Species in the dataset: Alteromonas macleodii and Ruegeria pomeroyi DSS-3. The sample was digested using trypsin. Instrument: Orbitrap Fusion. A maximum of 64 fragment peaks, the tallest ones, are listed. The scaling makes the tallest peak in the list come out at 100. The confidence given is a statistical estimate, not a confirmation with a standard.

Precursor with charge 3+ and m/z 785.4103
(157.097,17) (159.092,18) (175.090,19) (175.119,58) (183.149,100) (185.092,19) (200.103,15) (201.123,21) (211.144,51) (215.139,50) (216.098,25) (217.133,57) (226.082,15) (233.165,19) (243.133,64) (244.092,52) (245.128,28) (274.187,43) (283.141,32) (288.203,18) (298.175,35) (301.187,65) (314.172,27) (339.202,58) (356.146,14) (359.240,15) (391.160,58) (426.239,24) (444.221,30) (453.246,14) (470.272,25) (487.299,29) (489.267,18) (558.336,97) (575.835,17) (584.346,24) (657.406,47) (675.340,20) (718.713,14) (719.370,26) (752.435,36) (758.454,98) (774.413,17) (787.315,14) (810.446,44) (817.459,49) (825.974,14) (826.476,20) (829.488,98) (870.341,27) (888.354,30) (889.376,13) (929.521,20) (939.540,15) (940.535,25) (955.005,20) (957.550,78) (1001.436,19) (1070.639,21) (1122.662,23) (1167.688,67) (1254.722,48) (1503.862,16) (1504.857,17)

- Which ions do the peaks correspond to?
  157.097 internal SP-CO | 175.119 y_1 | 183.149 internal PL-CO | 185.092 internal SP | 200.103 internal QA | 201.123 internal TV | 211.144 internal PL | 215.139 a_2 | 243.133 b_2 | 288.203 y_2 | 298.175 internal SPL | 314.172 b_3 | 339.202 internal PLQ | 359.240 y_3 | 470.272 y_4-NH3 | 487.299 y_4 | 558.336 y_5 | 575.835 y_11-NH3 2+ | 584.346 y_11 2+ | 657.406 y_6 | 758.454 y_7 | 787.315 b_8 | 829.488 y_8 | 870.341 b_9-H2O | 888.354 b_9 | 939.540 y_9-H2O | 957.550 y_9 | 1001.436 b_10 | 1070.639 y_10 | 1167.688 y_11 | 1254.722 y_12

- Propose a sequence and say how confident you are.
  IEAADDGDTLVSPLQATVAQAIR [99%]
Probably mixed in: NEFLSIFPNAVAIKPVAGPDVR (3+, m/z 785.43): 244.092 b_2 | 274.187 y_2 | 391.160 b_3 | 810.446 y_8 | 1122.662 y_11 | 1503.862 y_15